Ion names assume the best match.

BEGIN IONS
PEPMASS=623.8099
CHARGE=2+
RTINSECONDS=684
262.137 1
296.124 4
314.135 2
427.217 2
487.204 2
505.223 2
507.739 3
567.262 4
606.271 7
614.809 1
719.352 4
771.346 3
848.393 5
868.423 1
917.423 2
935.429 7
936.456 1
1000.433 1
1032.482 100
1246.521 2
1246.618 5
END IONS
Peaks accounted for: y2 at 262.137 | y4 at 505.223 | y5 at 606.271 | y6 at 719.352 | y7 at 848.393 | y8 at 935.429 | y9 at 1032.482 | y10 2+ at 567.262 | y4-H2O at 487.204 | y8-H2O at 917.423 | y9-H2O 2+ at 507.739 | prec-H2O 2+ at 614.809 | int PSE-H2O at 296.124 | int PSE at 314.135 | int PSEL at 427.217
Ranked matches:
1. ITPSELTQDDK [almost certain]
Modified residues: none
Formula: C52H87N13O22
Calculated monoisotopic mass: 1245.6089 Da
Precursor mass error: -2.9 ppm
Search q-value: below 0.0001
Precursor neutral mass: 1245.605 Da

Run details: The material is from Saccharomyces cerevisiae. The sample was digested using trypsin. MS/MS acquired on timsTOF Pro.